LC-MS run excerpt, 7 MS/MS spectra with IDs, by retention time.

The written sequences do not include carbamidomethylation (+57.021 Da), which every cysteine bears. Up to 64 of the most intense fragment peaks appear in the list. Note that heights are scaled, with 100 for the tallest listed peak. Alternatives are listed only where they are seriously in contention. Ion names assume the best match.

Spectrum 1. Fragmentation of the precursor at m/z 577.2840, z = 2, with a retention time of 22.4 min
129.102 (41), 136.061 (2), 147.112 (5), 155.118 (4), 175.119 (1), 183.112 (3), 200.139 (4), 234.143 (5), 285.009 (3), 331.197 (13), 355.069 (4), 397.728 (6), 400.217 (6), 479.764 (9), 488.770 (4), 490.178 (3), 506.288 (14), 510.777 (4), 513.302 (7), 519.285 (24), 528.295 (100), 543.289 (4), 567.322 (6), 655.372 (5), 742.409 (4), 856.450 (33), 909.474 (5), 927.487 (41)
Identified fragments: y1 +K 147.112 | y2 +S 234.143 | y3 +P 331.197 | b2 +KA 200.139 | b7 543.289 | y1-H2O 129.102 | y4-H3PO4 400.217 | y5-H3PO4 513.302 | y7-H3PO4 655.372 | y8-H3PO4 742.409 | y10-H3PO4 856.450 | y11-H3PO4 927.487 | b2-NH3 183.112 | b11-H3PO4 909.474 | precursor-H3PO4^2+ 528.295
Likeliest peptide: KAGGSAALS[+79.9663]PSK
Certainty: confident
Chemical formula: C45H81N14O19P | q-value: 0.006 | Protein match: Histone H1.10 (H1-10, Q92522) | Location: 23-34 | Termini: one end was not made by the enzyme | Order taken from the database: K1-A2, G3-A7, L8-S9

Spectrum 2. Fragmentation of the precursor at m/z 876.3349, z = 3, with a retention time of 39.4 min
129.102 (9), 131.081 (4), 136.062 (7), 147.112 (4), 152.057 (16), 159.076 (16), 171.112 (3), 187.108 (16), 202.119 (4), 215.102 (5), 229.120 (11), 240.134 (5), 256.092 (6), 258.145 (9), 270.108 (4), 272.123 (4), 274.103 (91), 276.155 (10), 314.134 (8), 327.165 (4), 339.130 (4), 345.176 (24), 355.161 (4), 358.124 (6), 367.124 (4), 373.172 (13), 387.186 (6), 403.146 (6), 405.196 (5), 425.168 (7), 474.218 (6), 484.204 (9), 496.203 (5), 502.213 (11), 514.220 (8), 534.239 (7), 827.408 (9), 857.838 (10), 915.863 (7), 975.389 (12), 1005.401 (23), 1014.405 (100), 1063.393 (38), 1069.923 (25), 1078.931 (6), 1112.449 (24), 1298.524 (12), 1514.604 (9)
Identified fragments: y1 +K 147.112 | y2 +E 276.155 | y3 +E 405.196 | y4 +E 534.239 | y17^2+ 1063.393 | b2 +TG 159.076 | b3 +D 274.103 | b4 +V 373.172 | b5 +E 502.213 | y1-H2O 129.102 | y2-H2O 258.145 | y3-H2O 387.186 | y8-H3PO4 975.389 | y9-H3PO4 1112.449 | y10-H3PO4 1298.524 | y12-H3PO4 1514.604 | y14-H3PO4^2+ 857.838 | y17-H3PO4^2+ 1014.405 | y18-H3PO4^2+ 1078.931 | b3-H2O 256.092 | b4-H2O 355.161 | b5-H2O 484.204 | a2 131.081 | a4 345.176 | a5 474.218 | internal-DV-CO 187.108 | internal-DV 215.102 | internal-VE 229.120 | internal-GDV 272.123 | internal-PTD 314.134 | internal-DAES 403.146
Likeliest peptide: TGDVEPTDAESEWHS[+79.9663]ENEEEEK
Certainty: confident
Chemical formula: C104H152N27O51P | Protein match: Nucleosome assembly protein 1-like 4 (NAP1L4, Q99733) | Location: 111-132 | Termini: one end was not made by the enzyme | Order taken from the database: T1-G2, P6-E18

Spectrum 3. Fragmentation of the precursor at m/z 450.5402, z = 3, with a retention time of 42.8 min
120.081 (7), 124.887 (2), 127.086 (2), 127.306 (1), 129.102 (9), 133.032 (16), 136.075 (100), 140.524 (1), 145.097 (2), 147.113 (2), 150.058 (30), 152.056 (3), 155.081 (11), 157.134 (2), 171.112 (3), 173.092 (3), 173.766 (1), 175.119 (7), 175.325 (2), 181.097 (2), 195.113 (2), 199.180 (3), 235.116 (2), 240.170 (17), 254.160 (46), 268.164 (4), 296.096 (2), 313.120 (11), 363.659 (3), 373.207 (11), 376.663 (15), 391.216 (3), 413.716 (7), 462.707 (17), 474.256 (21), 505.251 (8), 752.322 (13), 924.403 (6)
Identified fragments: y1 +M 150.058 | y2 +Y 313.120 | b2 +RP 254.160 | b3 +H 391.216 | b8 924.403 | b8^2+ 462.707 | b3-H2O 373.207 | b4-H3PO4 474.256 | b6-H2O 752.322 | b6-H2O^2+ 376.663 | b8-H3PO4^2+ 413.716 | internal-PG-CO 127.086 | internal-PG 155.081 | internal-GI 171.112 | internal-PH 235.116 | internal-PGI 268.164 | Imm-Y 136.075
Likeliest peptide: RPHT[+79.9663]PTPGIYM
Certainty: probable
Alternatives: RPHTPT[+79.9663]PGIYM - unlikely
Same sequence; the site is what is uncertain.
Chemical formula: C57H89N16O18PS | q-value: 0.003 | Protein match: Transformer-2 protein homolog beta (TRA2B, P62995) | Location: 198-208 | Termini: one end was not made by the enzyme | Order taken from the database: R1-P2, T4-G8

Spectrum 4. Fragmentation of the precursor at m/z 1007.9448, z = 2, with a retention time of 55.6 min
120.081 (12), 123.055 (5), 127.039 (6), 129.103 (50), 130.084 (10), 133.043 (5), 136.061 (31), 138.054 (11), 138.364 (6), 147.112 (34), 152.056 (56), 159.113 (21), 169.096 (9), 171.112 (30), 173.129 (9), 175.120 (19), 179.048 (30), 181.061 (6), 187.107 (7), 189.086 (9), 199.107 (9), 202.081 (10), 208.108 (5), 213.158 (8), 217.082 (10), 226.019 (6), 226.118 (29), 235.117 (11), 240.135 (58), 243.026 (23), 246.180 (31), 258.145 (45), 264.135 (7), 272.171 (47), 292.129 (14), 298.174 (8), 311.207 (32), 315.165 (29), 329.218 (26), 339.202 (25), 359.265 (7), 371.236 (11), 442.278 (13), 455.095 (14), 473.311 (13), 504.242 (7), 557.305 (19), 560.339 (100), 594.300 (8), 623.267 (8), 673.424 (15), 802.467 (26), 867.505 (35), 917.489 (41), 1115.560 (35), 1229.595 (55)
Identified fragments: y1 +K 147.112 | y2 +V 246.180 | y3 +L 359.265 | y4 +N 473.311 | y5 +S 560.339 | y6 +I 673.424 | y7 +E 802.467 | y8 +D 917.489 | b2 +IG 171.112 | b3 +S 258.145 | y1-H2O 129.103 | y1-NH3 130.084 | y10-H3PO4 1115.560 | y11-H3PO4 1229.595 | b3-H2O 240.135 | b4-H2O 339.202 | internal-SV-CO 159.113 | internal-SV-H2O 169.096 | internal-SV 187.107 | internal-SE-CO 189.086 | internal-SN 202.081 | internal-LV 213.158 | internal-SE 217.082 | internal-ISN 315.165
Likeliest peptide: IGSVSEDNS[+79.9663]EDEISNLVK
Certainty: confident
Chemical formula: C79H132N21O38P | Protein match: Acetyl-CoA carboxylase 1 (ACACA, Q13085) | Location: 21-38 | Termini: one end was not made by the enzyme | Order taken from the database: I1-G2, V4-E10

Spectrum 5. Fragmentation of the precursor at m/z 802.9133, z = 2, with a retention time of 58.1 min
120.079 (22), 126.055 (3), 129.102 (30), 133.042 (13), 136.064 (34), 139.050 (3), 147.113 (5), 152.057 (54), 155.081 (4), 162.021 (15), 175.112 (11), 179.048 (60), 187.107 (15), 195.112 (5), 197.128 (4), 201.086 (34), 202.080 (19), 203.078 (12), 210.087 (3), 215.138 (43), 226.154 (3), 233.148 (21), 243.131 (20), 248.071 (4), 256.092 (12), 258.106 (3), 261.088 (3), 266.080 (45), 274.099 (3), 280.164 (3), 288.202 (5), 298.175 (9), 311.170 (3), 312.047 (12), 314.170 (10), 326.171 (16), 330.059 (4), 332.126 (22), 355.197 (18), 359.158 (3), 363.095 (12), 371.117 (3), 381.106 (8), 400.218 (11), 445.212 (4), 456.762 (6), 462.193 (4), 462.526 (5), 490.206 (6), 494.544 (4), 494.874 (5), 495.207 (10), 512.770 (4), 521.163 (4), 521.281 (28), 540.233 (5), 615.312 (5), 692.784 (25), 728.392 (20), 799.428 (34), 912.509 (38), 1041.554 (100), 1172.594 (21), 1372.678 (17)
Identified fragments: y2 +LT 233.148 | b5 615.312 | b6 +L 728.392 | b7 +A 799.428 | b7^2+ 400.218 | b8 +L 912.509 | b8^2+ 456.762 | b9 +E 1041.554 | b9^2+ 521.281 | b10 +M 1172.594 | b12 +AE 1372.678 | y2-H2O 215.138 | b9-NH3^2+ 512.770 | internal-ALE 314.170 | internal-EMA 332.126 | internal-ALEM 445.212
Likeliest peptide: KTQEQLALEMAELT
Certainty: confident
Chemical formula: C68H117N17O25S | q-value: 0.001 | Protein match: Moesin (MSN, P26038) | Location: 412-425 | Termini: one end was not made by the enzyme | Order taken from the database: K1-Q5, A11-E12, L13-T14

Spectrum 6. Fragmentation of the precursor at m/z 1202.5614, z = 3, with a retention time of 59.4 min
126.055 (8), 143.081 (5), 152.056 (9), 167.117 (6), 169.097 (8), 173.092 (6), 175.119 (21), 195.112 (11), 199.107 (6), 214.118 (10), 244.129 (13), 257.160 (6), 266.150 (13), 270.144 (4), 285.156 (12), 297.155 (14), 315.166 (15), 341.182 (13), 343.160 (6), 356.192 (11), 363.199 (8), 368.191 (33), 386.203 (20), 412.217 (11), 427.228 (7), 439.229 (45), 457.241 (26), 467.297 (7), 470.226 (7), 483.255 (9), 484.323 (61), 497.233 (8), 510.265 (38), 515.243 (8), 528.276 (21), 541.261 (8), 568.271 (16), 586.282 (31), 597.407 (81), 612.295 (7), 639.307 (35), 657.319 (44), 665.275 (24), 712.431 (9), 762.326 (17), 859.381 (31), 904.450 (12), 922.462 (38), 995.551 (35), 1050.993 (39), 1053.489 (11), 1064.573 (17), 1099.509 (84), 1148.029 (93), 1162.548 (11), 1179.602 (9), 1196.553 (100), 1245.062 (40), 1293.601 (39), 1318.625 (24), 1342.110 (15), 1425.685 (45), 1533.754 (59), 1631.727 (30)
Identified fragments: y1 +R 175.119 | y4 +PLV 484.323 | y5 +L 597.407 | y6 +D 712.431 | y9 +GPE 995.551 | y10 +S[+79.9663] 1162.548 | y14 1631.727 | b2 +TA 173.092 | b3 +A 244.129 | b4 +A 315.166 | b5 +A 386.203 | b6 +A 457.241 | b7 +A 528.276 | b8 +E 657.319 | b11 +PPA 922.462 | y2-NH3 257.160 | y4-NH3 467.297 | y10-H3PO4 1064.573 | y11-H3PO4 1179.602 | y14-H3PO4 1533.754 | y19-H3PO4^2+ 1050.993 | y20-H3PO4^2+ 1099.509 | y21-H3PO4^2+ 1148.029 | b4-H2O 297.155 | b5-H2O 368.191 | b6-H2O 439.229 | b7-H2O 510.265 | b8-H2O 639.307 | b11-H2O 904.450 | precursor-H2O^3+ 1196.553 | internal-AA 143.081 | internal-PP-CO 167.117 | internal-PA 169.097 | internal-PP 195.112 | internal-AAA 214.118 | internal-PPA 266.150 | internal-AAAA 285.156 | internal-AAAE 343.160 | internal-PPAP 363.199 | internal-PPPEED 665.275
Likeliest peptide: TAAAAAAEPPAPPPPPPPEEDPEQDS[+79.9663]GPEDLPLVR
Certainty: confident
Chemical formula: C155H238N39O58P | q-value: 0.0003 | Protein match: Retinoblastoma-associated protein (RB1, P06400) | Location: 12-46 | Termini: one end was not made by the enzyme | Order taken from the database: T1-A2, P9-A11, P12-D21, P22-D25, G27-E29, P32-V34

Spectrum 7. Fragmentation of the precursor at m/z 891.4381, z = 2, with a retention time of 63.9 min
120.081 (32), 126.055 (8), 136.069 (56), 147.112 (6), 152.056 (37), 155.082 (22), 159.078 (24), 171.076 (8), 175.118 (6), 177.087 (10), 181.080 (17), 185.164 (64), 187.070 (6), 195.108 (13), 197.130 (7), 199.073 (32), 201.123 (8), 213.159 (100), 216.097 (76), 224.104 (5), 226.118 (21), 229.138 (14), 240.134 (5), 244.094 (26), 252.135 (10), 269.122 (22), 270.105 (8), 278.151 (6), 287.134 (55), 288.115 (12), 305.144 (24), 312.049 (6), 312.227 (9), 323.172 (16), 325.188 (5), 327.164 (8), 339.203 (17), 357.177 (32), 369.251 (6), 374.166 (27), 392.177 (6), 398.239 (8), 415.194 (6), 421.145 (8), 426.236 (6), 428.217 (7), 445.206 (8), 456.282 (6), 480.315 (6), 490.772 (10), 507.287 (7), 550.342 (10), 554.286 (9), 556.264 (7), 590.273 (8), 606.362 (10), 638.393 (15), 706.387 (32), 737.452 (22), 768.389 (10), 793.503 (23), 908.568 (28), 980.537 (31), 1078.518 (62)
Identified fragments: y2 +SA 177.087 | y3 +Q 305.144 | y4 +S 392.177 | b2 +VI 213.159 | b3 +V 312.227 | b4 +G 369.251 | b5 +S 456.282 | b10 1078.518 | y2-H2O 159.078 | y3-H2O 287.134 | y3-NH3 288.115 | y4-H2O 374.166 | y5-H2O 445.206 | b7-H3PO4 638.393 | b8-H3PO4 737.452 | b10-H3PO4 980.537 | a2 185.164 | internal-QDL 357.177 | internal-QASQ 415.194 | internal-DLQA 428.217
Likeliest peptide: VIVGSLS[+79.9663]VQDLQASQSA
Certainty: confident
Chemical formula: C72H125N20O30P | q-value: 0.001 | Protein match: Metal cation symporter ZIP14 (SLC39A14, Q15043) | Location: 305-321 | Termini: one end was not made by the enzyme | Order taken from the database: V1-I2, L6-D10, L11-A13, S16-A17

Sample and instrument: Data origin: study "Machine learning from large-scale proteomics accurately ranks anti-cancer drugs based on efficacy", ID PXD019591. Sampled organism(s): Homo sapiens. Sample details: material: cancer cell line. Enzyme: trypsin. The instrument was Q Exactive Plus.